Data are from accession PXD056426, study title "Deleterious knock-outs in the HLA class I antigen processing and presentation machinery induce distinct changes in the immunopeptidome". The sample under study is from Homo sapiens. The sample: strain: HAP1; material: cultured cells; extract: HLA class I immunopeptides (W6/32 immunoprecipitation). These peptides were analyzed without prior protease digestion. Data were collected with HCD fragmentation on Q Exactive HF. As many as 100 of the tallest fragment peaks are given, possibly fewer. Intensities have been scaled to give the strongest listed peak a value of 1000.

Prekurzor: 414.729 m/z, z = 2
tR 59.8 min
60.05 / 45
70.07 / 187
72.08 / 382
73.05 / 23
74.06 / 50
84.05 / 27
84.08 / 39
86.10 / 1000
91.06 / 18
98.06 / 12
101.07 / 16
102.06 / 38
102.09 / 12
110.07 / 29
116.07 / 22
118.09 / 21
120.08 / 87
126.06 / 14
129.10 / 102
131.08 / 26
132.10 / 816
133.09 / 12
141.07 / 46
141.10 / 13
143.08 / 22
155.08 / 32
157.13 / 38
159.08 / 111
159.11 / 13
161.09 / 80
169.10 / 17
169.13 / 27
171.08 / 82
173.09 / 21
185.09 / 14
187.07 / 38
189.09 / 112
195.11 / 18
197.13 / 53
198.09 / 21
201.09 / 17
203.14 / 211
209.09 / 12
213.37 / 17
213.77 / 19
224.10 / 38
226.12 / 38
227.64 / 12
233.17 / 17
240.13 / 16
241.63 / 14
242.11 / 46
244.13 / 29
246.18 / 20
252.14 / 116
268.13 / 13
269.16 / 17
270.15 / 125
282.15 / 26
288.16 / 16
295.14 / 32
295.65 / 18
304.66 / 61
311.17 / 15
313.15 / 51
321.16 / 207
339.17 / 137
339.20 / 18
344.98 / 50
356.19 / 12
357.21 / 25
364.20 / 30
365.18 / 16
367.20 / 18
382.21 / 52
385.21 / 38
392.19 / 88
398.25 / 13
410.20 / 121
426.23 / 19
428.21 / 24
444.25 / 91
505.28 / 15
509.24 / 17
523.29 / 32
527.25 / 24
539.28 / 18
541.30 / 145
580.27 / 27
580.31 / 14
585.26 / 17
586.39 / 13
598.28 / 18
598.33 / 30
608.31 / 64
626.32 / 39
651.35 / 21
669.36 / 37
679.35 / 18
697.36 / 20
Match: TSVPPGSAL
Est. probability: 99%
Modified residues: none
Share of listed intensity explained: 72%
Bond coverage: 6 of 8
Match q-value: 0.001
Observed mass: 827.443 Da
Residues the ladder does not order: T1-S2, P5-G6
Peak assignments:
ion	m/z
imm S	60.05
imm P	70.07
imm V	72.08
a(1)	74.06
imm L/I	86.10
internal-SA-CO	131.08
y(1)	132.10
internal-SA-H2O	141.07
internal-PG	155.08
internal-SA	159.08
a(2)	161.09
internal-VP-CO	169.13
b(2)-H2O	171.08
b(2)	189.09
internal-PP	195.11
internal-VP	197.13
y(2)	203.14
internal-PGS-H2O	224.10
internal-PGS	242.11
internal-PPG	252.14
b(3)-H2O	270.15
b(3)	288.16
internal-PGSA	313.15
internal-PPGS	339.17
a(4)	357.21
b(4)-H2O	367.20
b(4)	385.21
internal-PPGSA	410.20
y(5)-H2O	426.23
y(5)	444.25
y(6)-H2O	523.29
b(6)	539.28
y(6)	541.30
b(7)-H2O	608.31
b(7)	626.32
a(8)	669.36
b(8)-H2O	679.35
b(8)	697.36